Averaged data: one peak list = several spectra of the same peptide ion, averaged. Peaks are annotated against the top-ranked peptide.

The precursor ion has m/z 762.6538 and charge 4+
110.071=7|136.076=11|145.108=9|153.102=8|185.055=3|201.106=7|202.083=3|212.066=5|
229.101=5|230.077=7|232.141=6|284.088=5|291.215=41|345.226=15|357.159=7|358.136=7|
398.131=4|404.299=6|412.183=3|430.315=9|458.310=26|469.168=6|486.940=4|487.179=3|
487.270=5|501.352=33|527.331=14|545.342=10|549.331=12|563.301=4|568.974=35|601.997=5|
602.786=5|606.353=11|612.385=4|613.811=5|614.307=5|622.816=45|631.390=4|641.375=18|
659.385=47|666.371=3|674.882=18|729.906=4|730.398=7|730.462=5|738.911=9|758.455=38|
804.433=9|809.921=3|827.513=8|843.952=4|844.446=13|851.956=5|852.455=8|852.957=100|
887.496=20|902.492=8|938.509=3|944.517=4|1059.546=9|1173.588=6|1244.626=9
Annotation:
ion	m/z
y13^2	852.96
b5	659.39
y1	291.22
b6	758.46
y13^3	568.97
y3	501.35
b3	458.31
b7	887.50
y10^2	674.88
b5-H2O	641.38
b2	345.23
b4-H2O	527.33
y13-NH3^2	844.45
y8^2	549.33
y9^2	606.35
b4	545.34
y11^2	738.91
tag ion	145.11
a3	430.32
b9	1059.55
y12^2	804.43
b11	1244.63
y6	827.51
y14^2	902.49
y11-NH3^2	730.40
int(PMQ)	357.16
int(DN)	230.08
Imm-H	110.07
int(GDNA)	358.14
int(PM-CO)	201.11
y2	404.30
b1	232.14
b10	1173.59
int(PM)	229.10
y14^3	602.00
y5	730.46
y13-H2O^2	843.95
y4-NH3	612.39
y11-H2O^2	729.91
b8	944.52
a5	631.39
int(SN)	202.08
y10-NH3^2	666.37
Matches:
#1 [+144.1021]-SLLSNVEGDNAVPMQHNNRPTQPLK[+144.1021] 99%
Elemental formula: C124[13C]6H215N39[15N]2O41S
Bonds covered: 22 of 24
Residues whose order the peaks leave open: N18-R19, T21-Q22

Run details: The biological material was derived from Plasmodium falciparum. The technique used to fragment the peptides was HCD.